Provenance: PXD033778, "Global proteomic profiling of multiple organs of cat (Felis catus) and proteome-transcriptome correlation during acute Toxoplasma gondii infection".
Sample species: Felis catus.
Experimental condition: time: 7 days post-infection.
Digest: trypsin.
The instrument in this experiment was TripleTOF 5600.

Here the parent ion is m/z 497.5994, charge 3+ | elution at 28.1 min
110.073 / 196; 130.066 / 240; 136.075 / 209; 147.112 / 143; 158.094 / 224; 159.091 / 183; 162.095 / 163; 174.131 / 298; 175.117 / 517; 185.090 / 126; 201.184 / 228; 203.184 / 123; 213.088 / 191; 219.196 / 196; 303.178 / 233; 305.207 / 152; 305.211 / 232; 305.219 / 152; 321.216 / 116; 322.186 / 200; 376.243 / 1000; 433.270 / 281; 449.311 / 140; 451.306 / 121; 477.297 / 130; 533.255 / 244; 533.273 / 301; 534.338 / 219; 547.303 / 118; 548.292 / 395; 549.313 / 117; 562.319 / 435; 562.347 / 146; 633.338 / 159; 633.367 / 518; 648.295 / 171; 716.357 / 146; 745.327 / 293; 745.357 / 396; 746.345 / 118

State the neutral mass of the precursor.
Evaluating 3 × (m/z − 1.00728) gives 1489.776 Da.

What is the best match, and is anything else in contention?
[iTRAQ8plex]-AWAIPDTEQR (99%)

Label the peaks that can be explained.
y1-NH3+	158.094
imm. W	159.091
y1+	175.117
internal PD-CO	185.090
internal PD	213.088
y2+	303.178
intact tag	305.211
b1+	376.243
y4+	533.273
a2+	534.338
b2+	562.319
b3+	633.367
y5+	648.295
y6+	745.357